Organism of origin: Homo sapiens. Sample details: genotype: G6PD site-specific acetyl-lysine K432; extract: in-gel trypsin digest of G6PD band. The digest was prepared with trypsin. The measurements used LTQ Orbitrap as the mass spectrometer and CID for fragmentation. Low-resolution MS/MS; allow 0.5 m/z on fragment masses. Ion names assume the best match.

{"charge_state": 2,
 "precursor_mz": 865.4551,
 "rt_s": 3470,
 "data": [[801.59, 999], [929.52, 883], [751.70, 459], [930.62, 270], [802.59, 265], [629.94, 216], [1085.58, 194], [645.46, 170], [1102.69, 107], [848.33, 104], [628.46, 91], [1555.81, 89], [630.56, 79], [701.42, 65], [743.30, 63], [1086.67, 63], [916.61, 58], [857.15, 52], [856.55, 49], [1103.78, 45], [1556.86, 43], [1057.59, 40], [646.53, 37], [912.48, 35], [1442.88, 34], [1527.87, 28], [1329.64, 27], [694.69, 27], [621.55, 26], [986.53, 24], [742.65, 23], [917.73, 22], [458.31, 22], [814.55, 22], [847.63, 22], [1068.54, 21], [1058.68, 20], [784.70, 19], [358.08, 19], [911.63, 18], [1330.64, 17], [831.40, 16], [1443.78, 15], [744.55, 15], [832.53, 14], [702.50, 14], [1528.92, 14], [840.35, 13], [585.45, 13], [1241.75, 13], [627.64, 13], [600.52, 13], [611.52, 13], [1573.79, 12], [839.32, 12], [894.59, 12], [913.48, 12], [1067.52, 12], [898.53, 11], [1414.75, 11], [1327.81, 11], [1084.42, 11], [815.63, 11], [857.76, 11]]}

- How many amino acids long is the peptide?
  14 residues long.

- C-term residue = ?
  It is arginine (R).

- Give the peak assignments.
  m/z 645.46: y5+
m/z 744.55: y6+ +V
m/z 801.59: y7+ +G
m/z 916.61: y8+ +D
m/z 1102.69: y9+ +W
m/z 629.94: y10++ +R
m/z 694.69: y11++ +E
m/z 751.70: y12++ +N
m/z 814.55: b6+
m/z 929.52: b7+ +D
m/z 986.53: b8+ +G
m/z 1085.58: b9+ +V
m/z 1329.64: b11+ +PF
m/z 1442.88: b12+ +I
m/z 1555.81: b13+ +L
m/z 742.65: y12-H2O++
m/z 912.48: b7-NH3+
m/z 1068.54: b9-NH3+
m/z 1057.59: a9+
m/z 1527.87: a13+
m/z 628.46: b5+ or y5-NH3+
m/z 856.55: parent-H2O++
m/z 646.53: y5+ iso1
m/z 802.59: y7+ iso1
m/z 815.63: b6+ iso1
m/z 913.48: b7-NH3+ iso1
m/z 917.73: y8+ iso1
m/z 930.62: b7+ iso1
m/z 1086.67: b9+ iso1
m/z 1103.78: y9+ iso1
m/z 1330.64: b11+ iso1
m/z 1443.78: b12+ iso1
m/z 1556.86: b13+ iso1

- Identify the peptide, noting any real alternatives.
  VENERWDGVPFILR 99%

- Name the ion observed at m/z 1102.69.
  Assignment for m/z 1102.69: y9+, i.e. the last 9 residues (WDGVPFILR), charge 1+.